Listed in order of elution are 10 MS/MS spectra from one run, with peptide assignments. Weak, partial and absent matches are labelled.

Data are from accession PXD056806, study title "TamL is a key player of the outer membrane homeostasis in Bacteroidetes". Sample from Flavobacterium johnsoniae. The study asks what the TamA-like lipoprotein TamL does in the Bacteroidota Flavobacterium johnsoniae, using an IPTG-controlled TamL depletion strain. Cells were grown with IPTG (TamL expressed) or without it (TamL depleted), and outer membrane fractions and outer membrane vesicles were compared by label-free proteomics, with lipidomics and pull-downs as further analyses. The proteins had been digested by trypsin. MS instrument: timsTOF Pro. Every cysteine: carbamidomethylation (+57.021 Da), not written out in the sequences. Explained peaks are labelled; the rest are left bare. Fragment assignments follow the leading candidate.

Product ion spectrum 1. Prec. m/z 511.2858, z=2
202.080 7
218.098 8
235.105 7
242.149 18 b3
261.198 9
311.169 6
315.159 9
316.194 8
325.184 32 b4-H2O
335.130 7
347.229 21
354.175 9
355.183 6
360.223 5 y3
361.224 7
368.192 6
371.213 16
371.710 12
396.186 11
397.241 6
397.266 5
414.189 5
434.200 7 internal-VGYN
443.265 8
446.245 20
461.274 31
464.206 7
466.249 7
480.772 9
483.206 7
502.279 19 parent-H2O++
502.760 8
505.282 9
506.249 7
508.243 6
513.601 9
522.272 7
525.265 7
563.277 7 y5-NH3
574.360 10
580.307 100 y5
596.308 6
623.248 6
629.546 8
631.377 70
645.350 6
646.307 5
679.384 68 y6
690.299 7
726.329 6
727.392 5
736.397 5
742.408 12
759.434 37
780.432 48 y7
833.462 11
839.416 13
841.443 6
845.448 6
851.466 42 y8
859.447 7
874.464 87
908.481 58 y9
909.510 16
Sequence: LGATVGYNVK
Chance of being right: 99%
Likely co-fragmented peptide: FDQGINSIK/2 at m/z 511.27, with 347.229 -> y3; 461.274 -> y4; 631.377 -> y6; 759.434 -> y7; 874.464 -> y8

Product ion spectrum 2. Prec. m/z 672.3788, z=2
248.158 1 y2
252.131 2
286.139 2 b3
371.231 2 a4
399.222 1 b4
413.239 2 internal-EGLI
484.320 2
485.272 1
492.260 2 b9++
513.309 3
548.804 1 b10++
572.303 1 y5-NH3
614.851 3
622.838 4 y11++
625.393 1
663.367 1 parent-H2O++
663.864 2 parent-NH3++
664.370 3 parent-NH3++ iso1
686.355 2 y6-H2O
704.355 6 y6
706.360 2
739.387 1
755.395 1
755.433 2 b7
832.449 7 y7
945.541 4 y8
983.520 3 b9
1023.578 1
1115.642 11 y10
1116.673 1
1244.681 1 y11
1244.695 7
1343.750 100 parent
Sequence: VEGLIKDNNLTK
Chance of being right: 99%

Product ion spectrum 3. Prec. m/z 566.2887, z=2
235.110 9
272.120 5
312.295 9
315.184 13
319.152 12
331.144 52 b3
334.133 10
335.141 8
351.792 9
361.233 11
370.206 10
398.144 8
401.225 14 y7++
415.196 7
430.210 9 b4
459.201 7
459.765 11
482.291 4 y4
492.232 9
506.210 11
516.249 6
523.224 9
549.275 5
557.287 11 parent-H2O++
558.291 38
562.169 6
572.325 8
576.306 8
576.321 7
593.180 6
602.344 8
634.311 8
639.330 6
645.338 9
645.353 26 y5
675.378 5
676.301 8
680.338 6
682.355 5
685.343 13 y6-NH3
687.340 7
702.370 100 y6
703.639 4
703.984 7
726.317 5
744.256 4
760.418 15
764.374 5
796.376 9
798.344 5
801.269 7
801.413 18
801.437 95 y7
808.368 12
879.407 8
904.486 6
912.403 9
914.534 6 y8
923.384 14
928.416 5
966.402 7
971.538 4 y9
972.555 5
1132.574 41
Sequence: CGIVGYIGHR
Chance of being right: 99%

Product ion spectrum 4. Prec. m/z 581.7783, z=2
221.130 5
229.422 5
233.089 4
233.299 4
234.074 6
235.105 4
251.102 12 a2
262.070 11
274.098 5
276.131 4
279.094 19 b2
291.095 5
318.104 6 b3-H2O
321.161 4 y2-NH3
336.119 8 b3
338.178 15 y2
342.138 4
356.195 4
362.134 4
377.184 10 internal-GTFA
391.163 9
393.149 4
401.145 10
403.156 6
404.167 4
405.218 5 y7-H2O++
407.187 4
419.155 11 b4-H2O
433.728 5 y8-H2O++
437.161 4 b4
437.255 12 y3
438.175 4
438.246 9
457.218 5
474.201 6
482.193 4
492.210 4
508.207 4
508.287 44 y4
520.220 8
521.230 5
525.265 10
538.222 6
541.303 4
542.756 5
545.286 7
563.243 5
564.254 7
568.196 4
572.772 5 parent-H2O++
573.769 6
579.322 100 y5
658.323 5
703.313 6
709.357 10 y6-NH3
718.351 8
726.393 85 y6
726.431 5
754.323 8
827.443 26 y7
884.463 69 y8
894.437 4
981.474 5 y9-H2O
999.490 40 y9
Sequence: YDGTFAAVYR
Chance of being right: 99%

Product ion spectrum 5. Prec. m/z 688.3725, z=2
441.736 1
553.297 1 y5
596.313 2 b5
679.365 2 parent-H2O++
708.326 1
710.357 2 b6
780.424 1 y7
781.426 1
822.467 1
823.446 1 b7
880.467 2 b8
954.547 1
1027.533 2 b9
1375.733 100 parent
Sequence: [Gln->pyro-Glu]-QRTNINLGFTTK
Chance of being right: 90%

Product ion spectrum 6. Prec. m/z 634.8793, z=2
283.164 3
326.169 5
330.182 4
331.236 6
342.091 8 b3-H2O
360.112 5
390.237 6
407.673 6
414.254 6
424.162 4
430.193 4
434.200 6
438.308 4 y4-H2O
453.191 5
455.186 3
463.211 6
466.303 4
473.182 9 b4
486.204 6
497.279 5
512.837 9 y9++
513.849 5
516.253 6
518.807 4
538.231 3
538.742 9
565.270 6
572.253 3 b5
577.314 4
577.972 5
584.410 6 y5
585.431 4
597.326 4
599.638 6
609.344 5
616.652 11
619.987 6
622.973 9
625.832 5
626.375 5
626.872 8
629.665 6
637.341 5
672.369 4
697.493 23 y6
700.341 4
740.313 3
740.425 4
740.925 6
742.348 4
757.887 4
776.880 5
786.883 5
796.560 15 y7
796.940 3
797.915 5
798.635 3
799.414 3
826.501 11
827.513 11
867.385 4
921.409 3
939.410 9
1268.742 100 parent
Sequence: EDDLVLKPVLK
Chance of being right: 90%

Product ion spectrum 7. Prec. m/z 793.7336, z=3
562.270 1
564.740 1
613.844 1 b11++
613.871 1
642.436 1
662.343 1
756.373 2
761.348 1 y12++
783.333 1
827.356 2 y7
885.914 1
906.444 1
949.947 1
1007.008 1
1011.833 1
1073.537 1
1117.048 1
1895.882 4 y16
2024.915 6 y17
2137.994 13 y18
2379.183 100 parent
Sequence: IKIEGAVFRPDYYSFTEGMR
Chance of being right: 90%

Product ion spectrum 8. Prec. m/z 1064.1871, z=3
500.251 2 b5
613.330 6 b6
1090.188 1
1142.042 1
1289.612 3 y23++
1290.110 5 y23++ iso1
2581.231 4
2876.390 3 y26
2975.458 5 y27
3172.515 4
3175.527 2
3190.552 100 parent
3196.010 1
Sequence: NTVGQIPAEGGIIHGLPNELYDNSSEFYR
Chance of being right: 60%

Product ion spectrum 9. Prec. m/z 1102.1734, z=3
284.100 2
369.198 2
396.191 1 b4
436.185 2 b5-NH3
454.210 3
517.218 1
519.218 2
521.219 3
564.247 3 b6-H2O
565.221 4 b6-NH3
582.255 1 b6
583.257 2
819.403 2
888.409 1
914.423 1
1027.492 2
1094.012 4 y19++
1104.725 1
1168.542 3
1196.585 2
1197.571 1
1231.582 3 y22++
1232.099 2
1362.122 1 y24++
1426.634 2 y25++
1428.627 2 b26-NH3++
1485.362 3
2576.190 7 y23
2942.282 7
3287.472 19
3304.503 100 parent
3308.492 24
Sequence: [Gln->pyro-Glu]-QNGLGEFNAGFGDQLYMVEERPADNHLDGK
Chance of being right: 60%

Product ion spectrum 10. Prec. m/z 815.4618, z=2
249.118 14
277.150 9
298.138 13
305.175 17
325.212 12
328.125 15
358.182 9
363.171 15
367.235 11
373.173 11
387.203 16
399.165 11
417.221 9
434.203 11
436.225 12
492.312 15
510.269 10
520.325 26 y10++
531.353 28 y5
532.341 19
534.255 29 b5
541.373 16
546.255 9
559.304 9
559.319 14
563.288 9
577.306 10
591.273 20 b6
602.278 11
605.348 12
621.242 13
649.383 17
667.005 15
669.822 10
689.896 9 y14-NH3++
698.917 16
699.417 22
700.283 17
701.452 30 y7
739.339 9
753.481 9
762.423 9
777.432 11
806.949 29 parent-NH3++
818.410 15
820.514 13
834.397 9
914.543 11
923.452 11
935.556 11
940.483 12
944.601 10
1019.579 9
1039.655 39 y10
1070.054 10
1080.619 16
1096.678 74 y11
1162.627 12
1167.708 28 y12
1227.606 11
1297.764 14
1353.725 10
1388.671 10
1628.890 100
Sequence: FSVEAGPQLGILLSAK
Chance of being right: 90%